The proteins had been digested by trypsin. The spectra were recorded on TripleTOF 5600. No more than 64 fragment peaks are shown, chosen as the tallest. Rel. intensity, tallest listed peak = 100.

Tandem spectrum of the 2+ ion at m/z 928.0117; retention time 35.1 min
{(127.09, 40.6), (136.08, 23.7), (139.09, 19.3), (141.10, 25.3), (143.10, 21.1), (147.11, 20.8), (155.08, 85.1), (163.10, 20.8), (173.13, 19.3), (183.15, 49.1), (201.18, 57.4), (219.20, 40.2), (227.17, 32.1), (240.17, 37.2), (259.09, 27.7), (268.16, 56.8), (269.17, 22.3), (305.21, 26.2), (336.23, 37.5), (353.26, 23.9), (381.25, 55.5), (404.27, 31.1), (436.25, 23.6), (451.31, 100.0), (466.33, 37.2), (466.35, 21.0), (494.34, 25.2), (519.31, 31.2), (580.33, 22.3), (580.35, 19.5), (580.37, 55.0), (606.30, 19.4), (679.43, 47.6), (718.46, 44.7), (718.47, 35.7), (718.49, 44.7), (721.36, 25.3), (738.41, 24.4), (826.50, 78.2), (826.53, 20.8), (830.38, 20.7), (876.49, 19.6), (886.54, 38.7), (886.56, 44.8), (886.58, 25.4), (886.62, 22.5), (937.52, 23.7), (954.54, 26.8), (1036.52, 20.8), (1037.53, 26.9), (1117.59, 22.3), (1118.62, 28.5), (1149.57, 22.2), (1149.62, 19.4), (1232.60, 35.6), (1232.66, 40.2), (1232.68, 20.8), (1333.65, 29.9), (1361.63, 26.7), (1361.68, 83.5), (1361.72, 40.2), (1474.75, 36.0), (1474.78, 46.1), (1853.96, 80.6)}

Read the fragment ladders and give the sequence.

The precursor's neutral mass is 1854.009 Da, given m/z 928.0117 and charge 2+.

y ladder (C-terminus first), start = water + proton (19.018):
y1 451.31: +432.29 = K(+304.21)
y2 580.37: +129.06 = E
y3 679.43: +99.06 = V
y4 826.50: +147.07 = F
y 1232.66: +406.16 = a stretch of undetermined residues
y 1474.78: +242.12 = a gap that may be E + L/I, or N + Q (this step gives no order)
Subtract the last y ion from the whole peptide (MH+): 380.24 = a stretch of undetermined residues

b series, read from the N-terminus, beginning at a proton (1.007):
b2 155.08: +154.07 = a gap that may be G + P (this step gives no order)
b3 268.16: +113.08 = L/I
b4 381.25: +113.09 = L/I
b5 494.34: +113.09 = L/I
b7 738.41: +244.07 = a gap that may be D + E, or M(+15.99) + P (this step gives no order)

Given the precursor mass, the b ion at 494.34 and the y ion at 1232.66 break bonds that are 129.02 apart: E
Given the precursor mass, the b ion at 738.41 and the y ion at 1232.66 break bonds that are 115.05 apart: D
Given the precursor mass, the b ion at 738.41 and the y ion at 826.50 break bonds that are 291.11 apart: a gap that may be Q + Y (this step gives no order)

Result: [154.07]LLLED[291.11]FVEK(+304.21), incomplete where a mass is shown. Read L as L or I.

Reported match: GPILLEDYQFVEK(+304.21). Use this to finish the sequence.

154.07 Da is GP, whose residues add up to 154.074.
291.11 Da is YQ, whose residues add up to 291.122.
Calculated mass 1854.008 Da; observed 1854.009 Da.

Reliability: 99%
Annotated peaks: 451.31 y1; 580.37 y2; 679.43 y3; 826.50 y4; 1232.66 y7; 1361.68 y8; 1474.78 y9; 155.08 b2; 268.16 b3; 381.25 b4; 494.34 b5; 738.41 b7; 937.52 y5-NH3; 127.09 a2; 240.17 a3; 353.26 a4; 136.08 imm. Y; 305.21 whole tag